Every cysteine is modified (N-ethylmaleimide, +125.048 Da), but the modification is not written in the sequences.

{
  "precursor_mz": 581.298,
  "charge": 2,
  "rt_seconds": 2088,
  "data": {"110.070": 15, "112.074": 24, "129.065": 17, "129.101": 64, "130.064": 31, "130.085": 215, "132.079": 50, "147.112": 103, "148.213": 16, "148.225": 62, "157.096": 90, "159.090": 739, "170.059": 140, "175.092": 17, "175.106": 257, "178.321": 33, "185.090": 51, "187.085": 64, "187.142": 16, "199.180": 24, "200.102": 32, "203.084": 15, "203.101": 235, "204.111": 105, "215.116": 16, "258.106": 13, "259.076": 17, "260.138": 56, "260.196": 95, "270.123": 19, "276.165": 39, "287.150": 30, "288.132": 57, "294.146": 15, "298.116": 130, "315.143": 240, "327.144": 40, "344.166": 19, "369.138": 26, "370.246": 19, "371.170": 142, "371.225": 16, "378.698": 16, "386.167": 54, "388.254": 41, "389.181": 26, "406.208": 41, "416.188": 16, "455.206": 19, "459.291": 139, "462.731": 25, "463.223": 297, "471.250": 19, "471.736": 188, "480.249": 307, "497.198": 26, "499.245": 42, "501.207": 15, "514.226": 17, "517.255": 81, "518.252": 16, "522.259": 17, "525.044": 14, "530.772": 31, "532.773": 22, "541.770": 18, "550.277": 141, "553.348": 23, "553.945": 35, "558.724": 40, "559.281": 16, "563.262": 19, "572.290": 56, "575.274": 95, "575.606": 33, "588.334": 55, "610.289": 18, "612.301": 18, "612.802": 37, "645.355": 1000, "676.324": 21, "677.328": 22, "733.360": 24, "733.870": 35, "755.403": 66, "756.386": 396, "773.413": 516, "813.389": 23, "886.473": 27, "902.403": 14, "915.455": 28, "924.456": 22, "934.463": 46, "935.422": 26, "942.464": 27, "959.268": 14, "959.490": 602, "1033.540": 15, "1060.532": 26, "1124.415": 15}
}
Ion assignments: 147.112 (y1); 260.196 (y2); 388.254 (y3); 459.291 (y4); 588.334 (y5); 645.355 (y6); 773.413 (y7); 959.490 (y8); 480.249 (y8²⁺); 1060.532 (y9); 530.772 (y9²⁺); 203.101 (b2); 389.181 (b3); 902.403 (b8); 129.101 (y1-H2O); 130.085 (y1-NH3); 370.246 (y3-H2O); 371.225 (y3-NH3); 755.403 (y7-H2O); 756.386 (y7-NH3); 378.698 (y7-NH3²⁺); 942.464 (y8-NH3); 471.736 (y8-NH3²⁺); 522.259 (y9-NH3²⁺); 185.090 (b2-H2O); 371.170 (b3-H2O); 175.106 (a2); 572.290 (p-H2O²⁺); 200.102 (internal AQ); 258.106 (internal GEA); 260.138 (internal TW-CO); 270.123 (internal TW-H2O); 287.150 (internal WQ-CO); 288.132 (internal TW); 315.143 (internal WQ); 386.167 (internal QGEA); 501.207 (internal WQGE); 159.090 (imm. W)
Call: TTWQGEAQIK, probability 99%
Theoretical neutral mass: 1160.5826 Da
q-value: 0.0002
Protein match: chitin deacetylase (FGENESH: predicted gene_2.39, A0A0K3C5N8)
Measured neutral mass: 1160.581 Da
Order not fixed by the main ion series: none

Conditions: Species in the dataset: Yarrowia lipolytica and Rhodotorula toruloides. Sample conditions: strain: IFO0880; material: cells; method: label-free data-dependent acquisition, Orbitrap Fusion Lumos. Digestion: trypsin. Fragmentation by HCD.